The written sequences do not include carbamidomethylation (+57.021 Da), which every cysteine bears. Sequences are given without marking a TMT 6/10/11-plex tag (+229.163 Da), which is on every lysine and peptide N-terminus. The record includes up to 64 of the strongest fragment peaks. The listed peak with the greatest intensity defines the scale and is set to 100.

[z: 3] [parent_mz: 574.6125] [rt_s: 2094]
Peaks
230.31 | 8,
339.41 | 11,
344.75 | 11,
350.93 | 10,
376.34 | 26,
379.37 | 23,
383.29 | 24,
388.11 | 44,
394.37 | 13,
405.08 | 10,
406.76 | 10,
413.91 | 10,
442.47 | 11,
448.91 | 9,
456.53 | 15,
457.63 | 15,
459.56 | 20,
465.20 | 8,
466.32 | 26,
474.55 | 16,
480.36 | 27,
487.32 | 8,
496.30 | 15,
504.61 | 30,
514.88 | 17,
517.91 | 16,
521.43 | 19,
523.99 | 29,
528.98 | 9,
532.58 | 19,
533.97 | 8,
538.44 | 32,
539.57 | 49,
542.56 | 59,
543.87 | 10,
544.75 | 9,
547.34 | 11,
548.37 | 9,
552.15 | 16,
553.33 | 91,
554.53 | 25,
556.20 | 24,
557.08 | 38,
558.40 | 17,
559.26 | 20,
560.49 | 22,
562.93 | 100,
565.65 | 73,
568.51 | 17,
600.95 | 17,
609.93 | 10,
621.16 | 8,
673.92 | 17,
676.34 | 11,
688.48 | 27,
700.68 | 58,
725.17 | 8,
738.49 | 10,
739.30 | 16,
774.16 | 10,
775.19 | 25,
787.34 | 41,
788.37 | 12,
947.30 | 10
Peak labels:
ion	m/z
b2 2+	230.31
y6 2+	350.93
y3	383.29
y7 2+	394.37
y8 2+	474.55
y4	496.30
y9 2+	517.91
y5	553.33
b4	688.48
y6	700.68
y7	787.34
y7 M+1	788.37
Suggested sequence: TQDNSCSFGLHAR (0.99)
Mods: only the fixed ones
Error: +0.2 ppm
Cleavages seen: 8 of 12
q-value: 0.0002
Protein's organism: Homo sapiens
Order not fixed by the main ion series: T1-Q2, D3-N4, H11-R13

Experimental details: Origin (species): Homo sapiens. Sample details: run type: fraction series; material: hiPSC-derived pancreatic endocrine cells and adult pancreatic islets (mixed in TMT pool); extract: basic pH reversed-phase peptide fraction. Protein cleavage by trypsin. Fragmentation by CID; spectra measured on Orbitrap Fusion. Fragment tolerance: 0.5 m/z.